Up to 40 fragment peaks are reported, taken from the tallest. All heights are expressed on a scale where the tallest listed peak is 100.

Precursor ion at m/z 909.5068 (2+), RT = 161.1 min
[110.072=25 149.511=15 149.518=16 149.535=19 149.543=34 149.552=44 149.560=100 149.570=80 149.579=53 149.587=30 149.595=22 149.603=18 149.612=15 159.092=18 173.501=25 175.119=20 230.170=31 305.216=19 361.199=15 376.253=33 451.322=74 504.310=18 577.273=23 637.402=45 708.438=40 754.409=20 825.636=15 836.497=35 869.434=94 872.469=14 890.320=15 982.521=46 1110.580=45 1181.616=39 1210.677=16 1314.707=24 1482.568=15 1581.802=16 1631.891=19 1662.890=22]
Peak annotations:
y1 +K[TMTpro]	451.322
y2 +W	637.402
y3 +A	708.438
y4 +Q	836.497
y8	1314.707
b1 +[TMTpro]-A	376.253
b2 +Q	504.310
b4 +SY	754.409
b5 +D	869.434
b6 +I	982.521
b7 +Q	1110.580
b8 +A	1181.616
imm. W	159.092
cleaved tag	305.216
Potential peptides:
1. [TMTpro]-AQSYDIQAWK[TMTpro] (prob. 99%)
Modified residues: a TMTpro tag on the N-terminus and a TMTpro tag on K10
Molecular formula: C71[13C]14H130N16[15N]4O23
Monoisotopic mass: 1816.9969 Da
Precursor mass error: +1.2 ppm
Matched intensity: 43%
Protein: PH-interacting protein (Phip, Q8VDD9)
Protein positions: 1313-1322
Taxon: Mus musculus
Precursor neutral mass: 1816.999 Da
Stretches of unproven order: S3-Y4

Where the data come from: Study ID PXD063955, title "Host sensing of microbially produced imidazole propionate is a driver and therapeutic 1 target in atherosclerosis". The analysed material came from Mus musculus. The enzyme used for digestion was trypsin. Which instrument and fragmentation? Orbitrap Fusion and HCD.